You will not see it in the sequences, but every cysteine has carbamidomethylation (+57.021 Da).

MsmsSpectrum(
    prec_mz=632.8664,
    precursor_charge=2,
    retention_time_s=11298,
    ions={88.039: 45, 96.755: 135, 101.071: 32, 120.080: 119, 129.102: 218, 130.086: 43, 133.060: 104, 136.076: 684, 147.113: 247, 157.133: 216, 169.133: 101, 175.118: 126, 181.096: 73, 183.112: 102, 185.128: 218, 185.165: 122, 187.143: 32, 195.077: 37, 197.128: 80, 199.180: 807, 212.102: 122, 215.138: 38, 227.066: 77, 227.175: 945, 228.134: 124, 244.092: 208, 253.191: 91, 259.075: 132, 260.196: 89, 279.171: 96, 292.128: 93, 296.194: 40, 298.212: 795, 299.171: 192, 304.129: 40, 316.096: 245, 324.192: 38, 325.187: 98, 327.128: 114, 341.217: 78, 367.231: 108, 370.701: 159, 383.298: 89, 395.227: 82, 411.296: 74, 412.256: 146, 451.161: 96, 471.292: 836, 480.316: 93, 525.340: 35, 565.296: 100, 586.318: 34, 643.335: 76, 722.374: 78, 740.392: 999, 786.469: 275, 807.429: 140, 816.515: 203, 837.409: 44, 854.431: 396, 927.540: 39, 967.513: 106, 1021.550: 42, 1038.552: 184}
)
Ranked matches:
  LLALNPGDPNLK, probability 0.99
Elemental formula: C57H97N15O17 | Calculated mass: 1263.7187 Da | Mass error: -0.3 ppm | Intensity explained: 65% | Cleavages seen: 9 of 11 | From protein: FERM domain-containing protein (TRIADDRAFT_19795, B3RHY4) | Protein positions: 1148-1159 | Precursor neutral mass: 1263.718 Da
Annotation: 88.039: Imm-D, 129.102: y1-H2O, 130.086: y1-NH3, 147.113: y1, 157.133: int. LA-CO, 185.128: int. LA, 199.180: a2, 212.102: int. NP, 227.175: b2, 228.134: int. LN, 260.196: y2, 298.212: b3, 299.171: int. ALN, 325.187: int. LNP, 327.128: int. DPN, 370.701: y7(2+), 383.298: a4, 411.296: b4, 412.256: int. LALN, 471.292: y4, 525.340: b5, 586.318: y5, 643.335: y6, 722.374: y7-H2O, 740.392: y7, 837.409: y8-NH3, 854.431: y8, 967.513: y9, 1038.552: y10

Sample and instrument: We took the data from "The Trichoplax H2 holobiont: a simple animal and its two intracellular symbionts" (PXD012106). Source species: Trichoplax sp. H2. The sample: material: whole animals. The proteins underwent trypsin digestion. The instrument was Q Exactive, and the fragmentation method was HCD.